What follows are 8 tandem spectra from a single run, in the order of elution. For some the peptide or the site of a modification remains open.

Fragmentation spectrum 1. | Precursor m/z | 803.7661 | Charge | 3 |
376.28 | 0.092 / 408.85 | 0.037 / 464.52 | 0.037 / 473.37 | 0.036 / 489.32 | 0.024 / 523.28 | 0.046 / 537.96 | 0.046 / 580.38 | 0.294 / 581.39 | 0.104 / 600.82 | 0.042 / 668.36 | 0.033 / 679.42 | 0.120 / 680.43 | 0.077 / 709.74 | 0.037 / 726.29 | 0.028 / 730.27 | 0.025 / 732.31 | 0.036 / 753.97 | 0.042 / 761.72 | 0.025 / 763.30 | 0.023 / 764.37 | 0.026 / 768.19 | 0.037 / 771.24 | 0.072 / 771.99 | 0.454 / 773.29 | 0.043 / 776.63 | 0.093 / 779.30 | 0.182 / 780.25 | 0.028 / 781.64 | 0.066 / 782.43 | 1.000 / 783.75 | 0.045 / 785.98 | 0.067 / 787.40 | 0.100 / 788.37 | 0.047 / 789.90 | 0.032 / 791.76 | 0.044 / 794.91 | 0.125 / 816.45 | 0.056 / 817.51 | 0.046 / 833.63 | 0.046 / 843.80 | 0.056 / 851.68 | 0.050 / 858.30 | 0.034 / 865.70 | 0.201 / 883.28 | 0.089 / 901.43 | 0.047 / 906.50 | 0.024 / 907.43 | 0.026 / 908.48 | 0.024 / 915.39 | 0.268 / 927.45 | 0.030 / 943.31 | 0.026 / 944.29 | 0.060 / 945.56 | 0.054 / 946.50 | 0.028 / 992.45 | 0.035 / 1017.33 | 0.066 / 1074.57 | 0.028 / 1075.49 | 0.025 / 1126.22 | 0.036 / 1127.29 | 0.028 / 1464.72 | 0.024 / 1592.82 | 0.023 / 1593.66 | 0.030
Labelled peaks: 376.28 (y_1), 523.28 (y_2), 580.38 (y_3), 679.42 (y_4), 816.45 (y_5), 408.85 (y_5++), 732.31 (y_11++), 945.56 (b_6), 1074.57 (b_7), 1464.72 (b_11), 1592.82 (b_12), 865.70 (b_13++), 915.39 (b_14++), 600.82 (b_9-H2O++), 946.50 (b_6 13C)
Suggested sequence: (+229.16)-LQQM(+15.99)QAESGFVQHVGFK(+229.16) isolated at M+1 - near certain
Monoisotopic mass: 2407.2724 Da
Matched intensity: 26%
Bonds covered: 8 of 16
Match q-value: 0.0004

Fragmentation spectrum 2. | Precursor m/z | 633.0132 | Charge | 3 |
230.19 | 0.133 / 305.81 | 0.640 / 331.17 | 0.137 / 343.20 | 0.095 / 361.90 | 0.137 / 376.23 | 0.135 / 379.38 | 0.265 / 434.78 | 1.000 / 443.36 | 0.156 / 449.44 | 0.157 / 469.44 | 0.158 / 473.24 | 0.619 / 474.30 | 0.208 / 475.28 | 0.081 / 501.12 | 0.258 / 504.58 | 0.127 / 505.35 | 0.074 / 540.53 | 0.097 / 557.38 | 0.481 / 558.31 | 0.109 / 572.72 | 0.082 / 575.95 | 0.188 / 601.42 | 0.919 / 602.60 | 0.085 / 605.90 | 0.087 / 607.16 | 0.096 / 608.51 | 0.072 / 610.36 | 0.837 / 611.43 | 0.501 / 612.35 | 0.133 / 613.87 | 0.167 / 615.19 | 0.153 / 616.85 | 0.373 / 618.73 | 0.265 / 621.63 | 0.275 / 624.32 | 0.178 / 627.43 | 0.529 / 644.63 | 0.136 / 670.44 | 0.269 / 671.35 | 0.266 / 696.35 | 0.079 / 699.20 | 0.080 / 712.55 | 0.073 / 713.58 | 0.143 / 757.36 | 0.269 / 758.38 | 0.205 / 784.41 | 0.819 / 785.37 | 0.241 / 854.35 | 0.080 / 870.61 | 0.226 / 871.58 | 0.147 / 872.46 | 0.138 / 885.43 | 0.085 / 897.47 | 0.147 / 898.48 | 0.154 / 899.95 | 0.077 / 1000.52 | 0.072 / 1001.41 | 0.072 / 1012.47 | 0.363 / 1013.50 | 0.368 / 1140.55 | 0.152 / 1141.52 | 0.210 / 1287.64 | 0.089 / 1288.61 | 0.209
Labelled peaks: 376.23 (y_1), 473.24 (y_2), 610.36 (y_3), 305.81 (y_3++), 757.36 (y_4), 379.38 (y_4++), 885.43 (y_5), 443.36 (y_5++), 1000.52 (y_6), 501.12 (y_6++), 331.17 (b_1), 670.44 (b_4), 784.41 (b_5), 897.47 (b_6), 449.44 (b_6++), 1012.47 (b_7), 1140.55 (b_8), 1287.64 (b_9), 644.63 (b_9++), 557.38 (y_7++ or b_3), 474.30 (y_2 13C), 785.37 (b_5 13C)
Suggested sequence: (+229.16)-TPELNLDQFHD(-18.01)K(+229.16) - very likely
Monoisotopic mass: 1896.0147 Da
Precursor mass error: +1.6 ppm
Matched intensity: 43%
Bonds covered: 9 of 11
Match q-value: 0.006

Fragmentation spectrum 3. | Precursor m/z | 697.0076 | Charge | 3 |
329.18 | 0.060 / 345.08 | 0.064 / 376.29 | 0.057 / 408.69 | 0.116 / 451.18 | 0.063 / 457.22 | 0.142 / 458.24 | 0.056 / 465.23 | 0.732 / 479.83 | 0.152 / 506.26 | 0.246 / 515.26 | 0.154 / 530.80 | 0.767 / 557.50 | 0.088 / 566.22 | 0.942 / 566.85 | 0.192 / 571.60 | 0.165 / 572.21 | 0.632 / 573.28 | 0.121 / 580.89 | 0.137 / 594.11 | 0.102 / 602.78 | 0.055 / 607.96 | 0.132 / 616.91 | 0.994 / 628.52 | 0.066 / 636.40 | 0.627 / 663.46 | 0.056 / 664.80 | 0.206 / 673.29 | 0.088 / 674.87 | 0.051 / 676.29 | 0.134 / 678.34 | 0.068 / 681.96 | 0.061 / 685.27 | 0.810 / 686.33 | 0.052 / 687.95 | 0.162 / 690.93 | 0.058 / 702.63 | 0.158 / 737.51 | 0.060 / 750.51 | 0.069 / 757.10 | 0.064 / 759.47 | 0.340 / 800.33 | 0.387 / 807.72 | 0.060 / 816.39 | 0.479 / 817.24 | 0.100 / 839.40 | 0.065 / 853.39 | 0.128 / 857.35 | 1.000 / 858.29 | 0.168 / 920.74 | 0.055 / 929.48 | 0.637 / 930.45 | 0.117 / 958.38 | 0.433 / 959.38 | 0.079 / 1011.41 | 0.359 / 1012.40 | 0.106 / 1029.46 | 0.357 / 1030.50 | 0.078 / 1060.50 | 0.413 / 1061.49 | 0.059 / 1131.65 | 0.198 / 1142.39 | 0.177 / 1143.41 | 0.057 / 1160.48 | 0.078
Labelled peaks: 329.18 (y_3), 457.22 (y_4), 572.21 (y_5), 685.27 (y_6), 800.33 (y_7), 857.35 (y_8), 958.38 (y_9), 479.83 (y_9++), 1029.46 (y_10), 515.26 (y_10++), 1160.48 (y_11), 580.89 (y_11++), 816.39 (b_5), 408.69 (b_5++), 1060.50 (b_7), 1131.65 (b_8), 566.22 (b_8++), 616.91 (b_9++), 759.47 (b_12++), 839.40 (y_8-H2O), 506.26 (y_10-H2O++), 557.50 (b_8-H2O++), 607.96 (b_9-H2O++), 636.40 (b_10-H2O++), 929.48 (b_6 or b_15++), 458.24 (y_4 13C), 686.33 (y_6 13C), 817.24 (b_5 13C), 858.29 (y_8 13C), 959.38 (y_9 13C), 1030.50 (y_10 13C), 1061.49 (b_7 13C)
Suggested sequence: (+229.16)-EITENLMATGDLDQD(-18.01)GR - toss-up / (+229.16)-EITENLMATGDLD(-18.01)QDGR - long shot
Localization is not certain.

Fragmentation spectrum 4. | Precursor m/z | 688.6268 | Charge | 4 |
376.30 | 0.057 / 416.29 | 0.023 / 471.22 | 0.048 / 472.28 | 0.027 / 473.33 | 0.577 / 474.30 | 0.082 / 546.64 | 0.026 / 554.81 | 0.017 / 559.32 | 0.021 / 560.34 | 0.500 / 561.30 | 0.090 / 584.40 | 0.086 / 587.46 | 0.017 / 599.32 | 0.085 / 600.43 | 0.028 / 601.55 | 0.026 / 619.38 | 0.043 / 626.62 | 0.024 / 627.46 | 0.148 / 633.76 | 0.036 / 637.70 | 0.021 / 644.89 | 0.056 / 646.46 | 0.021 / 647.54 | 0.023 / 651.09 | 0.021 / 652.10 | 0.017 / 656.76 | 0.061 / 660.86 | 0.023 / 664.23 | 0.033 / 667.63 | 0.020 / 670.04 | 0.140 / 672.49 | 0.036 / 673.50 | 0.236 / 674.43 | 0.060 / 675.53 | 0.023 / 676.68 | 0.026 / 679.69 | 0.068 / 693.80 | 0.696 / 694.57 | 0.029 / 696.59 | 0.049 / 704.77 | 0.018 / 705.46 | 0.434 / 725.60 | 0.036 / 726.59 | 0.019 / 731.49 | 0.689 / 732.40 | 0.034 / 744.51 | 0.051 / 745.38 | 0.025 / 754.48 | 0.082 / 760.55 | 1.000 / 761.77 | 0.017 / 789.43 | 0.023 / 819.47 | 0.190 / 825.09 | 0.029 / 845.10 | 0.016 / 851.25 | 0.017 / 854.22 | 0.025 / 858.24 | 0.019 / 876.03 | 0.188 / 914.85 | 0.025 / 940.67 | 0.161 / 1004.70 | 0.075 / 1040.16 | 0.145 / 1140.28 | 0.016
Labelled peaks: 376.30 (y_1), 473.33 (y_2), 560.34 (y_3), 673.50 (y_4), 744.51 (y_5), 587.46 (b_1), 416.29 (b_3++), 619.38 (b_6++), 670.04 (b_7++), 705.46 (b_8++), 819.47 (b_10++), 876.03 (b_11++), 940.67 (b_12++), 1004.70 (b_13++), 1040.16 (b_14++), 474.30 (y_2 13C), 561.30 (y_3 13C), 674.43 (y_4 13C), 745.38 (y_5 13C)
Suggested sequence: (+229.16)-K(+229.16)EDYNETAPMLEQAISPK(+229.16) - near certain
Monoisotopic mass: 2750.4769 Da
Precursor mass error: +0.4 ppm
Matched intensity: 44%
Bonds covered: 13 of 17
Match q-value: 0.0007

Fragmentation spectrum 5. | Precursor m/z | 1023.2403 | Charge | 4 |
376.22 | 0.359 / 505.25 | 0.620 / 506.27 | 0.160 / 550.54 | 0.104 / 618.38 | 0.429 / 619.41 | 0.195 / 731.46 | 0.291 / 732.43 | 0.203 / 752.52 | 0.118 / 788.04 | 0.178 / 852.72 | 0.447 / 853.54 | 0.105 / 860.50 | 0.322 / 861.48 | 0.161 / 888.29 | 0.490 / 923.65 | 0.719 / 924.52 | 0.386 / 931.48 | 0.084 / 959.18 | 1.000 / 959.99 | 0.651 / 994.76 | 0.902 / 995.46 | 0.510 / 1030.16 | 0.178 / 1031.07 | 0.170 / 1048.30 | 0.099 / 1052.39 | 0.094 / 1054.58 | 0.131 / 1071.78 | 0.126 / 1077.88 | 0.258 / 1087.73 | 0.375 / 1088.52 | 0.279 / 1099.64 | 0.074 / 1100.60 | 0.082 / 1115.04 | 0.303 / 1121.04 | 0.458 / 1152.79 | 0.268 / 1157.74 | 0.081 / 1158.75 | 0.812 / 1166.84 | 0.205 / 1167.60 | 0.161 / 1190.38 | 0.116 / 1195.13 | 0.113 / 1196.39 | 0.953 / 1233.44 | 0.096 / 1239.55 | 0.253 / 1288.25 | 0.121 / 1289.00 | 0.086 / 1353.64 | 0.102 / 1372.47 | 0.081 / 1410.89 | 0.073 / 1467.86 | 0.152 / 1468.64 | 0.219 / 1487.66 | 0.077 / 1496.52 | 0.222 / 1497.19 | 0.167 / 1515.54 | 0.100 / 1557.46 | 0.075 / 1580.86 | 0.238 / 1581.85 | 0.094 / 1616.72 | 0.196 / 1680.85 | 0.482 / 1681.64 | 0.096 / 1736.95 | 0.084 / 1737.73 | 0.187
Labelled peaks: 376.22 (y_1), 505.25 (y_2), 618.38 (y_3), 731.46 (y_4), 860.50 (y_5), 931.48 (y_6), 1099.64 (y_8), 1052.39 (y_19++), 1158.75 (y_22++), 1100.60 (b_8), 752.52 (b_11++), 788.04 (b_12++), 852.72 (b_13++), 888.29 (b_14++), 923.65 (b_15++), 994.76 (b_17++), 1030.16 (b_18++), 1166.84 (b_21++), 1195.13 (b_22++), 1288.25 (b_24++), 1467.86 (b_27++), 1496.52 (b_28++), 1736.95 (b_33++), 1157.74 (b_21-H2O++), 550.54 (y_8++ or b_8++), 959.18 (b_16++ or y_17++), 1087.73 (y_20++ or b_19++), 506.27 (y_2 13C), 619.41 (y_3 13C), 861.48 (y_5 13C)
Suggested sequence: (+229.16)-RPQFSPTGDC(+57.02)QAEAAAAAN(+0.98)GTGGEEDDGPAAELLEK(+229.16) - toss-up / (+229.16)-RPQFSPTGDC(+57.02)Q(+0.98)AEAAAAANGTGGEEDDGPAAELLEK(+229.16) - long shot / (+229.16)-RPQ(+0.98)FSPTGDC(+57.02)QAEAAAAANGTGGEEDDGPAAELLEK(+229.16) - long shot
Localization is not certain.

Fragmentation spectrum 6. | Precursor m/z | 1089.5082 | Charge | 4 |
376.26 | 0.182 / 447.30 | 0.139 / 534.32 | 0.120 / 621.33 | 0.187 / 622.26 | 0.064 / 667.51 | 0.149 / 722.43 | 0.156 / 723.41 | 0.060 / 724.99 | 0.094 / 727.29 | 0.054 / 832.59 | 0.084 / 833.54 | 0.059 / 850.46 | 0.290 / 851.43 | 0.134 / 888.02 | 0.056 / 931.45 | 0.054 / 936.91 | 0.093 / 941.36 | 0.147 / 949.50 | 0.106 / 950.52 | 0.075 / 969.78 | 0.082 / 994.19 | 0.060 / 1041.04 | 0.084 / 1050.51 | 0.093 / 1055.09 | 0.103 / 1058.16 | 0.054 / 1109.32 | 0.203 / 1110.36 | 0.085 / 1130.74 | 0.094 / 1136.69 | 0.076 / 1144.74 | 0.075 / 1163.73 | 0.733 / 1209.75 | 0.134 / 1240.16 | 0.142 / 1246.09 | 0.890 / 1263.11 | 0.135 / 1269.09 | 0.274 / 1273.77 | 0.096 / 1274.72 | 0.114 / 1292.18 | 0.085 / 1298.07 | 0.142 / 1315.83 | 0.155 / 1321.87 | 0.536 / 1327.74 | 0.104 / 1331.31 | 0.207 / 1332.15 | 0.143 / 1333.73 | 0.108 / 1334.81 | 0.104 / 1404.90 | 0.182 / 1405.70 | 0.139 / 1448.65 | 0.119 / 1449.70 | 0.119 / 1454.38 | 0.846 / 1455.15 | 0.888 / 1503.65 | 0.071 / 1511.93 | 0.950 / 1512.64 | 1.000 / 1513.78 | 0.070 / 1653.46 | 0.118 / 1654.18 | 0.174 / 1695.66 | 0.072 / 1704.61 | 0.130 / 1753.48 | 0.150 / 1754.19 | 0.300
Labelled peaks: 376.26 (y_1), 447.30 (y_2), 534.32 (y_3), 621.33 (y_4), 722.43 (y_5), 850.46 (y_6), 949.50 (y_7), 1050.51 (y_8), 1333.73 (y_10), 667.51 (y_10++), 1448.65 (y_11), 724.99 (y_11++), 941.36 (b_7), 994.19 (b_18++), 1144.74 (b_21++), 1273.77 (b_23++), 1331.31 (b_24++), 1404.90 (b_25++), 1454.38 (b_26++), 1511.93 (b_27++), 1653.46 (b_29++), 1753.48 (b_31++), 931.45 (y_7-H2O), 1269.09 (y_21-H2O++), 622.26 (y_4 13C), 723.41 (y_5 13C), 851.43 (y_6 13C), 950.52 (y_7 13C), 1334.81 (y_10 13C), 1449.70 (y_11 13C)
Suggested sequence: (+229.16)-ADC(+57.02)PPGNPAPTSN(+0.98)HGPDATEAEEDFVDPWTVQTSSAK(+229.16) - likely / (+229.16)-ADC(+57.02)PPGN(+0.98)PAPTSNHGPDATEAEEDFVDPWTVQTSSAK(+229.16) - long shot
Localization is not certain.

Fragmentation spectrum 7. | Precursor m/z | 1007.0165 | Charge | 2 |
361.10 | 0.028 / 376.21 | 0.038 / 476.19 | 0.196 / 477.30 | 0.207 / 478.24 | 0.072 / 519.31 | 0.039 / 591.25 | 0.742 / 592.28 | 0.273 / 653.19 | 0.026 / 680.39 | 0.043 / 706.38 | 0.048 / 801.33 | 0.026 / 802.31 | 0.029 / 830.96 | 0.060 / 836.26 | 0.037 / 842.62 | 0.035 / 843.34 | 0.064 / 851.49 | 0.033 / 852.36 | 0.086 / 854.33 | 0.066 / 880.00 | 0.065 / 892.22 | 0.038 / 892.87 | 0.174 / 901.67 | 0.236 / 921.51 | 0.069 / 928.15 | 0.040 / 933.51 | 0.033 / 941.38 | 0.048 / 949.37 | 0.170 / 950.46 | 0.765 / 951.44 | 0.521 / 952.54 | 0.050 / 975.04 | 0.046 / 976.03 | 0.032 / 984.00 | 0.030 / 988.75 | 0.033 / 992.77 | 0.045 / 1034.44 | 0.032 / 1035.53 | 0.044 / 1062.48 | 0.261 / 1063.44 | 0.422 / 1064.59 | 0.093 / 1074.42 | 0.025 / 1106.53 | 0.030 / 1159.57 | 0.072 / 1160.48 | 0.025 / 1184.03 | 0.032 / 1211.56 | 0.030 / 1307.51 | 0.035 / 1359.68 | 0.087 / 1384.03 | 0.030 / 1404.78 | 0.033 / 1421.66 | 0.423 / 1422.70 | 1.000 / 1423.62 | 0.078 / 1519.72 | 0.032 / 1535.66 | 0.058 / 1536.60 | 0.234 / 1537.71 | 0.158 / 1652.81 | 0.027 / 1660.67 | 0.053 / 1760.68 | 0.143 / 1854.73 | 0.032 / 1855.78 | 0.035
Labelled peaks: 376.21 (y_1), 477.30 (y_2), 592.28 (y_3), 706.38 (y_5), 950.46 (y_7), 1063.44 (y_8), 1421.66 (y_11), 1536.60 (y_12), 361.10 (b_1), 476.19 (b_2), 591.25 (b_3), 802.31 (b_5), 949.37 (b_6), 1062.48 (b_7), 1159.57 (b_8), 1535.66 (b_12), 933.51 (y_7-NH3), 1404.78 (y_11-NH3), 1519.72 (y_12-NH3), 921.51 (a_6), 1034.44 (a_7), 478.24 (y_2 13C), 951.44 (y_7 13C), 1064.59 (y_8 13C), 1160.48 (b_8 13C), 1537.71 (y_12 13C)
Suggested sequence: (+229.16)-MDDPNFIPFGGDTK(+229.16) isolated at M+1 - near certain
Monoisotopic mass: 2011.0127 Da
Matched intensity: 62%
Bonds covered: 11 of 13
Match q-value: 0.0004

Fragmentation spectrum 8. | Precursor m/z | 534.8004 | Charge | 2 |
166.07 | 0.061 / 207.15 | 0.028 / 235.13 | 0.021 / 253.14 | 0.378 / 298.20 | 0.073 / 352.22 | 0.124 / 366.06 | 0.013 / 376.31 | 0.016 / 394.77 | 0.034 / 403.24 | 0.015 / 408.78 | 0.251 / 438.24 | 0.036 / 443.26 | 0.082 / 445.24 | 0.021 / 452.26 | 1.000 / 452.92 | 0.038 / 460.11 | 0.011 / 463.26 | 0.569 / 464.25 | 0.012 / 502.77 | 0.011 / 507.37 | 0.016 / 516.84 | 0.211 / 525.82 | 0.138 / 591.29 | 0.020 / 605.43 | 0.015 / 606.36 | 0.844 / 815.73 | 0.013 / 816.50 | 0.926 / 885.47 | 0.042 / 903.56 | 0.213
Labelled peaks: 166.07 (y_1), 253.14 (y_2), 463.26 (y_4), 606.36 (b_4), 816.50 (b_6), 903.56 (b_7), 235.13 (y_2-H2O), 445.24 (y_4-H2O), 885.47 (b_7-H2O), 507.37 (a_3), 525.82 (parent-H2O++), 464.25 (y_4 13C)
Suggested sequence: (+229.16)-ASFAPISF - near certain
Monoisotopic mass: 1067.5854 Da
Precursor mass error: +0.8 ppm
Matched intensity: 62%
Bonds covered: 3 of 7
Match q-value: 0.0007

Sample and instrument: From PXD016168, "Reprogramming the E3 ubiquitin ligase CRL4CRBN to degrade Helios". The sample originates from Homo sapiens. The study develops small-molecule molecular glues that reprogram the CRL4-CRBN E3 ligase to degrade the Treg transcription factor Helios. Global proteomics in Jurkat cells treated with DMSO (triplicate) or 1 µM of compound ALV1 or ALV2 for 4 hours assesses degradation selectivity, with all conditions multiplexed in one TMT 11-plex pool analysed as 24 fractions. Conditions of this sample: run type: fraction series; strain: Jurkat; material: cells; health: T-cell acute lymphoblastic leukemia cell line; time: 4 hours; tmt channels: vehicle (DMSO) x3, ALV1 1 µM, ALV2 1 µM; fraction: 6. Protease for the digest: trypsin. Fragment spectra were generated by CID and measured on Orbitrap Fusion Lumos. Fragment m/z values are accurate only to about 0.5.